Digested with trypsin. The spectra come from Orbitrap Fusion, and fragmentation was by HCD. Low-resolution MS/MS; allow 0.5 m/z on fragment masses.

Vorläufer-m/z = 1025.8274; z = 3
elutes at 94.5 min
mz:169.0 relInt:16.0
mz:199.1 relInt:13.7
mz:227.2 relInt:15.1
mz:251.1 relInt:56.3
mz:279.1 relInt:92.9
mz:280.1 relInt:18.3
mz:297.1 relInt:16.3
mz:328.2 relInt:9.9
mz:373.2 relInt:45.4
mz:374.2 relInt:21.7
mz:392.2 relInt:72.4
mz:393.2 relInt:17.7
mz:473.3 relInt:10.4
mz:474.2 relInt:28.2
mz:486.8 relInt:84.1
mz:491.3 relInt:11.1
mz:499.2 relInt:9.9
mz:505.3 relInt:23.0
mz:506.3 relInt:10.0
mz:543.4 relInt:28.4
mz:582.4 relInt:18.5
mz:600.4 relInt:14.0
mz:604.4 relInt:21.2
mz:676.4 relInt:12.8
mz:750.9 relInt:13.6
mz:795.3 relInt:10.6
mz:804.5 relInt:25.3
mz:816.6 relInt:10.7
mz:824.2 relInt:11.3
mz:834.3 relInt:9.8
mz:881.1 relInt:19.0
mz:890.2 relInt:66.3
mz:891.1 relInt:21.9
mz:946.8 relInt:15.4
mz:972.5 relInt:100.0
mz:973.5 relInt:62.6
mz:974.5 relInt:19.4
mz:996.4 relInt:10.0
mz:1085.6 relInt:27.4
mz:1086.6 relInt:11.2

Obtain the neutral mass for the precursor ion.
First m/z − 1.00728, then × 3: 3074.460 Da.

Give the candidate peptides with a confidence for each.
1) MFILVDDEDRENEGDLVIPAQMATPEK: near certain

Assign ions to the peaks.
972.5 (y9), 279.1 (b2), 486.8 (y9(2+)), 392.2 (b3), 890.2 (b15(2+)), 973.5 (y9 iso1), 251.1 (a2), 373.2 (y3), 543.4 (y10(2+)), 474.2 (y4), 1085.6 (y10), 505.3 (b4), 604.4 (b5), 881.1 (b15-18(2+)), 393.2 (b3 iso1), 946.8 (b16(2+)), 676.4 (y6), 1086.6 (y10 iso1), 506.3 (b4 iso1), 996.4 (b17(2+)), 834.3 (b7)